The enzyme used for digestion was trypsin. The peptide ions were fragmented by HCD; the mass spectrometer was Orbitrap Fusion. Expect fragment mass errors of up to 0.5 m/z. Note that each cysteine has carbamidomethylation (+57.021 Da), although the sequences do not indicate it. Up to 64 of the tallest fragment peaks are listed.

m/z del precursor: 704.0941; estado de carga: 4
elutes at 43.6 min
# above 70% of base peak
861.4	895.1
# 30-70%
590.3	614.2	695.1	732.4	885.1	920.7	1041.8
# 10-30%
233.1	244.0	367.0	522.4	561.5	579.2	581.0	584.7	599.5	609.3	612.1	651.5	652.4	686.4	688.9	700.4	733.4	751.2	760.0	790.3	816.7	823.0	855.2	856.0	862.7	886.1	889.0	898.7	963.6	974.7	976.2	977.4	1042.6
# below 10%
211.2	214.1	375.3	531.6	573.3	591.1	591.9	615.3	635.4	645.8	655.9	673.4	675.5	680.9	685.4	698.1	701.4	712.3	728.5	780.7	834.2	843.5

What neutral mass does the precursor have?
It comes to 2812.347 Da, via (m/z − 1.00728) × 4.

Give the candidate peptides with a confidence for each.
1. MTDETTRPTTREPDHAIEPIFAER: 0.99

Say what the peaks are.
b2 = 233.1, y3 = 375.3, y4 = 522.4, b15+++ = 590.3, b16+++ = 614.2, y5 = 635.4, b18+++ = 695.1, y12++ = 698.1, y6 = 732.4, y6 isotope = 733.4, y21+++ = 823.0, y7 = 861.4, b15++ = 885.1, y23+++ = 895.1, b16++ = 920.7, y8 = 974.7, b18++ = 1041.8